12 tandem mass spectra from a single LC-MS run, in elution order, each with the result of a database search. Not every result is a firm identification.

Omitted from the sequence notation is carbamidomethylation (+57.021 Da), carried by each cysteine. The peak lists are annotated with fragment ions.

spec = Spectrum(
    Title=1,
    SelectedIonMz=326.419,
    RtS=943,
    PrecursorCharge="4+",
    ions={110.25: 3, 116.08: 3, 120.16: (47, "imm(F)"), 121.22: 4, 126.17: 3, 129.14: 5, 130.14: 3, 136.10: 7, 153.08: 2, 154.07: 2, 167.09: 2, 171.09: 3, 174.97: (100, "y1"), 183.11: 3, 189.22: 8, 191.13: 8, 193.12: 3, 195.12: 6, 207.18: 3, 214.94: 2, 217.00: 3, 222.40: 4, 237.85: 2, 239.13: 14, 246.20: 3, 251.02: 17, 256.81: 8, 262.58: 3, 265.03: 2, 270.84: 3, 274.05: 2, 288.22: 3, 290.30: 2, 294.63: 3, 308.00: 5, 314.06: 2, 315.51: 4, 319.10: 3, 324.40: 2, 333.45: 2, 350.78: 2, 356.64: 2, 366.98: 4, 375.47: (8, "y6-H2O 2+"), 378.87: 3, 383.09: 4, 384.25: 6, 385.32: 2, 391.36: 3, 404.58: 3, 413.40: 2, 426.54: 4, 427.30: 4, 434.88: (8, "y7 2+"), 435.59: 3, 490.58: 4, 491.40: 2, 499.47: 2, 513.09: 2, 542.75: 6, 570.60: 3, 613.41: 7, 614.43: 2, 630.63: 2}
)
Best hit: AFSETHADRIR (prob. 0.75)

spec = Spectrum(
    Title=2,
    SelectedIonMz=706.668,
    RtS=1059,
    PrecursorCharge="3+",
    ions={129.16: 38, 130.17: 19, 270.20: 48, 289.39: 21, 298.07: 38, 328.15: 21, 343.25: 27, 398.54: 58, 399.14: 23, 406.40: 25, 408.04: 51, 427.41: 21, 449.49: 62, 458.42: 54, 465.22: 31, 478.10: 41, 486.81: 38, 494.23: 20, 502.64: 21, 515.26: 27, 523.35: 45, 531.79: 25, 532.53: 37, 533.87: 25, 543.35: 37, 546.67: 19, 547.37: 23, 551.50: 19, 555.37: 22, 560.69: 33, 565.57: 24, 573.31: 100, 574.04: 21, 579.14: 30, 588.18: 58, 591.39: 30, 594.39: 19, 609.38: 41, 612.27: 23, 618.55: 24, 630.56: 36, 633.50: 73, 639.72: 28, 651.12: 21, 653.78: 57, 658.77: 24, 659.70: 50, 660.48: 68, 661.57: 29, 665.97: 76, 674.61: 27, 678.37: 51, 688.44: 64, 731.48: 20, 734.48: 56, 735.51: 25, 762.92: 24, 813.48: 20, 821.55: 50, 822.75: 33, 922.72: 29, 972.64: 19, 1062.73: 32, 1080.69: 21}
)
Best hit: not identified

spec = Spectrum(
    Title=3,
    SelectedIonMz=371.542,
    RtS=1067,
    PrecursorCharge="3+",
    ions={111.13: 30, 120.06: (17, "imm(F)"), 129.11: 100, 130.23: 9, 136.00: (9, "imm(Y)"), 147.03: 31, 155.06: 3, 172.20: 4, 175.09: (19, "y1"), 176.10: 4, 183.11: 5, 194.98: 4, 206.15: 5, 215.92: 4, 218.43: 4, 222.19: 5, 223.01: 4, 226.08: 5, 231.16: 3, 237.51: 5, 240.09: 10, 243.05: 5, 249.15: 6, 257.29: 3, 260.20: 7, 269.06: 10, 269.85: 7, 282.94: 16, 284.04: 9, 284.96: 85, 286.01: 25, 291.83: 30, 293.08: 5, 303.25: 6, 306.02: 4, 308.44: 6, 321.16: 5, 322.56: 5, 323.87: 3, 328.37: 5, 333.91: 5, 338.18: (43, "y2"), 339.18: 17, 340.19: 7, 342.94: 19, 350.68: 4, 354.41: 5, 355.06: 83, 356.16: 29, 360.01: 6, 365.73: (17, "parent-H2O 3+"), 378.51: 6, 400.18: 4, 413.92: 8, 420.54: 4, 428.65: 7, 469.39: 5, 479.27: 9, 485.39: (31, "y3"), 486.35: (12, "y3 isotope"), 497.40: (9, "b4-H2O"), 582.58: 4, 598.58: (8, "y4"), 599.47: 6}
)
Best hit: EKKELFYR (prob. 0.60)

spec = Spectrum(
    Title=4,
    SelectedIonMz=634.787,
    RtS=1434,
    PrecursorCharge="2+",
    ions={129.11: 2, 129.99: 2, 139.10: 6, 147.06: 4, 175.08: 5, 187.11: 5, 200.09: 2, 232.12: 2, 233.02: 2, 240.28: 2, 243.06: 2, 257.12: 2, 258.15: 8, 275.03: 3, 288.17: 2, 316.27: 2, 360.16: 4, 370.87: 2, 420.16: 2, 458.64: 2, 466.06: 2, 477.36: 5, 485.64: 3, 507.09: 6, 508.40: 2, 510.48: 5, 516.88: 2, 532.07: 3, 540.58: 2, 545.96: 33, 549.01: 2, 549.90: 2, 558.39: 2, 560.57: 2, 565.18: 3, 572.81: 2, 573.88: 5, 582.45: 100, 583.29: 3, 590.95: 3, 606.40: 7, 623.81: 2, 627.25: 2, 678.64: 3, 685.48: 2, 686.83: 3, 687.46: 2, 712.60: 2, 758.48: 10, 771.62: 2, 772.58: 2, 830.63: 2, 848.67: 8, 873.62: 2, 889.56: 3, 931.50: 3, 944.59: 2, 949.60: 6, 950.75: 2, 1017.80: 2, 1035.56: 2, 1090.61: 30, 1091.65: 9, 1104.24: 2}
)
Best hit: unassigned

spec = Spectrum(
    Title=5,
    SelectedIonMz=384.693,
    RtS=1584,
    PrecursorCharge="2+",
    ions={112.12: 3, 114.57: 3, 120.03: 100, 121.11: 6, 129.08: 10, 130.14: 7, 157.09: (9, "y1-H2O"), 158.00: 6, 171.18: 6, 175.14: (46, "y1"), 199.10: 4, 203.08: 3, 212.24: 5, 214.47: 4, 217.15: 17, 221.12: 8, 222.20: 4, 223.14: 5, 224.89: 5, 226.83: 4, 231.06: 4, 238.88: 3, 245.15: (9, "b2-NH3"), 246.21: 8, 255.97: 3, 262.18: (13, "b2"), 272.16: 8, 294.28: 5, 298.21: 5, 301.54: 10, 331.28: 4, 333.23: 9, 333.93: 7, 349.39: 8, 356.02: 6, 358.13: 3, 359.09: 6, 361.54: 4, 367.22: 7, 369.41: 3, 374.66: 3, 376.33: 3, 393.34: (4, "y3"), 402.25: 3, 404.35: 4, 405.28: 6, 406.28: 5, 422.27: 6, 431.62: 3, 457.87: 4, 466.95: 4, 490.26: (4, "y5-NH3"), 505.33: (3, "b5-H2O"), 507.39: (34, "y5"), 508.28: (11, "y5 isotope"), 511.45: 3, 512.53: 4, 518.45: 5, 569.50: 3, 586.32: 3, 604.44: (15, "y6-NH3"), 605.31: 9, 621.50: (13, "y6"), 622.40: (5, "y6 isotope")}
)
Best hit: FNGGFAR (prob. 0.70)

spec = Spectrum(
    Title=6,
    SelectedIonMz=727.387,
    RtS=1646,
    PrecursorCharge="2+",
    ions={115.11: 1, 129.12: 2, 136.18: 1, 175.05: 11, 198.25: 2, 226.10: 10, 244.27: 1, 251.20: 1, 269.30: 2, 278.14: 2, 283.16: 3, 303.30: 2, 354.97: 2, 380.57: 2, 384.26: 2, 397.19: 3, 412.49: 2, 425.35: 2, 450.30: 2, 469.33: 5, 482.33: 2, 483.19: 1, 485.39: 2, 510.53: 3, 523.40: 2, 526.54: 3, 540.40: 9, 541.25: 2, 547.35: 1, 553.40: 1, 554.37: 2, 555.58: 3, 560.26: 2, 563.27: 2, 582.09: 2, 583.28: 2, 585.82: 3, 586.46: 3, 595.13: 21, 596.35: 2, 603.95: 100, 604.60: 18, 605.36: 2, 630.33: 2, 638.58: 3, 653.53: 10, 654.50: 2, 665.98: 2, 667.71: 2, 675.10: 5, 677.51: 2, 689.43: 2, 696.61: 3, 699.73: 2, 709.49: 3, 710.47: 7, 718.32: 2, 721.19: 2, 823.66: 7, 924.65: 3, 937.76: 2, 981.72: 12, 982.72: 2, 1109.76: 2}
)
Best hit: unidentified

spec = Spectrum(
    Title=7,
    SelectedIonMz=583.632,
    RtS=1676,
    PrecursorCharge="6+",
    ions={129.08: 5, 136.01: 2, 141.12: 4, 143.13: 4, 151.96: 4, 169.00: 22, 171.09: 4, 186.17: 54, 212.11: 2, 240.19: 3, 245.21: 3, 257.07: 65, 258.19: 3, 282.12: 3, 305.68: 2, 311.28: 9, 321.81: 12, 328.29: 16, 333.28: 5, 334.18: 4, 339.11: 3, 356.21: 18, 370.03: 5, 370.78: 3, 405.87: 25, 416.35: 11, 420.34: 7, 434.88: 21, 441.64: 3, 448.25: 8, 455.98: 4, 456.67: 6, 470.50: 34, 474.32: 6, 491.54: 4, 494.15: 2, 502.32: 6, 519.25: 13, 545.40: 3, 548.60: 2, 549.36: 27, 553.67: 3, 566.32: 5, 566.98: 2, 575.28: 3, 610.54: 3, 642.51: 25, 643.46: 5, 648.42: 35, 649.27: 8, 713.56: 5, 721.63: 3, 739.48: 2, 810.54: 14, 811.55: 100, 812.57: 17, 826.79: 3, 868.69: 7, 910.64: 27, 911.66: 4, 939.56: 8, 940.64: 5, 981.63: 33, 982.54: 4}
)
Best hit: unassigned

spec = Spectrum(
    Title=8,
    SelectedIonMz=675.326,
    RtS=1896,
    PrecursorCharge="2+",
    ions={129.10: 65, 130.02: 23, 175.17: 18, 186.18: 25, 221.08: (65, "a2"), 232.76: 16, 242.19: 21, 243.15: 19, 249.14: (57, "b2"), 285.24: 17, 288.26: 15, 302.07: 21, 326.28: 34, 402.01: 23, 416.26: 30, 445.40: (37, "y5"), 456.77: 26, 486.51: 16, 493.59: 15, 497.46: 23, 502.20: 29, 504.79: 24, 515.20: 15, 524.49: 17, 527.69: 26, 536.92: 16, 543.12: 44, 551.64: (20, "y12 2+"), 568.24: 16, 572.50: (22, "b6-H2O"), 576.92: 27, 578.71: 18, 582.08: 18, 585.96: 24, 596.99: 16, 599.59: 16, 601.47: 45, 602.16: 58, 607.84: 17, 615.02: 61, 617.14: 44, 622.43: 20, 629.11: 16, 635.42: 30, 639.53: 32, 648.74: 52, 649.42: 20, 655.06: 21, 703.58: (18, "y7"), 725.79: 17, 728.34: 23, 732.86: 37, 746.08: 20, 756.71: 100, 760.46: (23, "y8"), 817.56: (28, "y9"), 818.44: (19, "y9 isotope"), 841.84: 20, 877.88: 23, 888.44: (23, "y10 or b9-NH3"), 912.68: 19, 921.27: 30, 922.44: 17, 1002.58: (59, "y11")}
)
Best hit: TFVNAGGEEARGAA (prob. 0.90)
Explained intensity: 21%
Residues the ladder does not order: T1-F2, N4-A5, A10-A14

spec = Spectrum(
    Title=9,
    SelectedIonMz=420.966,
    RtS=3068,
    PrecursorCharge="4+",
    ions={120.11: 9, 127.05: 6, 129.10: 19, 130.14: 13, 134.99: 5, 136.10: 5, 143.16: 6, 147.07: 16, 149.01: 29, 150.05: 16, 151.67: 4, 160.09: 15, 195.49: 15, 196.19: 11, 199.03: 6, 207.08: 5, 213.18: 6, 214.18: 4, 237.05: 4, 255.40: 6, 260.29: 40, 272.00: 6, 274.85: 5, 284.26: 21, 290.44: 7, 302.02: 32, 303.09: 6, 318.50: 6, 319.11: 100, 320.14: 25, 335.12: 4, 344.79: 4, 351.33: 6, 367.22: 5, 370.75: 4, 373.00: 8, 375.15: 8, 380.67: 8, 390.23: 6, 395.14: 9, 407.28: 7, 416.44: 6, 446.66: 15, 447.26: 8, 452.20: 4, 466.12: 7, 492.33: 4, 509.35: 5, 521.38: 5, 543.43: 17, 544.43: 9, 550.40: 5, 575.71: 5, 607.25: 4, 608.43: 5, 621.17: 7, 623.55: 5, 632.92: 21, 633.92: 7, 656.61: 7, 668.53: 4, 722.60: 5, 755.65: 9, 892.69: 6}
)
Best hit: no confident match

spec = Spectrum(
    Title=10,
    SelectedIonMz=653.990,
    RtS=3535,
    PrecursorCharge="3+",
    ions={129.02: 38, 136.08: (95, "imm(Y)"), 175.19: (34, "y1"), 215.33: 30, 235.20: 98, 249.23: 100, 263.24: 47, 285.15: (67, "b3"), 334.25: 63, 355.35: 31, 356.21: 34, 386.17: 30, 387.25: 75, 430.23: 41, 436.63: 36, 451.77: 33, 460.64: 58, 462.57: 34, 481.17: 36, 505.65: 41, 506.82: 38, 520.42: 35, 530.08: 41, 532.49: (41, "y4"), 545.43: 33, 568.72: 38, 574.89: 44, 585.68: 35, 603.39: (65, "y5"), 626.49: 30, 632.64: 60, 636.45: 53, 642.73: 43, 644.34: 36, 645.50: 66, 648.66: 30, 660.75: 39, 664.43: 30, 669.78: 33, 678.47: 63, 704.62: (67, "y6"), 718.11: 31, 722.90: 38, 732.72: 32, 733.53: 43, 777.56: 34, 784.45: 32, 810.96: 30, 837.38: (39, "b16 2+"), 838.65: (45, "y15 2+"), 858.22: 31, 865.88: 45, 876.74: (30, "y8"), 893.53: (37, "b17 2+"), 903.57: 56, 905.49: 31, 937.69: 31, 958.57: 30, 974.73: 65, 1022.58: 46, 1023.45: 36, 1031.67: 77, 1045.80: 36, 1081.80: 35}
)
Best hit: ARGYGGCNTFTATAFPLR (prob. 0.65)

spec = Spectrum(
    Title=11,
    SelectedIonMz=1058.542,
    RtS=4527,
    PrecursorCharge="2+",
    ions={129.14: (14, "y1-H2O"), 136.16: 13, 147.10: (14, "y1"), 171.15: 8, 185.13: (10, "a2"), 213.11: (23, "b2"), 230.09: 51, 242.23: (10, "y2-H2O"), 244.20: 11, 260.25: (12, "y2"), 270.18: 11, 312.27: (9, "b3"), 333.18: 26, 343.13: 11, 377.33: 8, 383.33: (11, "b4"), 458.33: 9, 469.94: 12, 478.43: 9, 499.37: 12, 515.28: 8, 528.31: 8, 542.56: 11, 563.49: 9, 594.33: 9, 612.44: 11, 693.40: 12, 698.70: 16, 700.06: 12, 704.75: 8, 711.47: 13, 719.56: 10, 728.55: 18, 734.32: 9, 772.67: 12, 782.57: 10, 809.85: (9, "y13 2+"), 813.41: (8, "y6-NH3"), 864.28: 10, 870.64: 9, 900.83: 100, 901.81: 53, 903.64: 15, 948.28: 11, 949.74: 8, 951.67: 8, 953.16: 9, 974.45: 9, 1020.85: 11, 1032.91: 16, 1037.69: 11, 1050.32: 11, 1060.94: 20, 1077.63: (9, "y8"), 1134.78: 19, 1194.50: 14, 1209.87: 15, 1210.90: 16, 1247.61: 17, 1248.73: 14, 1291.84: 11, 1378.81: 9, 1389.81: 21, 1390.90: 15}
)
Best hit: IVVADEISPDSCRLWDIK (prob. 0.85)
Explained intensity: 14%
Residues the ladder does not order: I1-V2, E6-D10, S11-D16

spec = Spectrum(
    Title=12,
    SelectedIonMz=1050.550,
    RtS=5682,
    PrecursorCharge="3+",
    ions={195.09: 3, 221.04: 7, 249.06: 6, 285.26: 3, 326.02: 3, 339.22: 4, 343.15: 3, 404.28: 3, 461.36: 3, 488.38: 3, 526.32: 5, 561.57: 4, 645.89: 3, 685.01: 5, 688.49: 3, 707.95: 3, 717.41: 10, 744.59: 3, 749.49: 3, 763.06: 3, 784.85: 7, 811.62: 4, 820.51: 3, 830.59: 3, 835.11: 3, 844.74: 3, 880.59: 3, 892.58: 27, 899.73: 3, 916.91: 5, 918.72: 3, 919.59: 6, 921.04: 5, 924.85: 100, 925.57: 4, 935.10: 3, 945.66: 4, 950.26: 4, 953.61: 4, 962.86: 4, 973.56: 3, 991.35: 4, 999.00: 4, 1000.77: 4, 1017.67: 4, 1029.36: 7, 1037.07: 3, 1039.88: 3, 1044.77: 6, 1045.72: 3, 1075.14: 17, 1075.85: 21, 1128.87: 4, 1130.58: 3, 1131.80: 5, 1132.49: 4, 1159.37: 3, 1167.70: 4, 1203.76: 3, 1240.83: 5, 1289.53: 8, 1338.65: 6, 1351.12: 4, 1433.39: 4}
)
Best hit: no reliable match

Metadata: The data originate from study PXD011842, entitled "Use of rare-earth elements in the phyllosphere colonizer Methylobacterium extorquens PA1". The sample comes from Methylorubrum extorquens PA1. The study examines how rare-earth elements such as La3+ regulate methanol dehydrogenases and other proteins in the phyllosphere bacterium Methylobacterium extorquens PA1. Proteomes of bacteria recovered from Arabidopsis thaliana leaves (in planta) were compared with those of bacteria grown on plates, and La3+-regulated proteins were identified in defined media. Sample conditions: strain: PA1; material: bacterial cells. Digested with trypsin. Instrument: Orbitrap Fusion; fragmentation: HCD. Fragment tolerance: 0.5 m/z.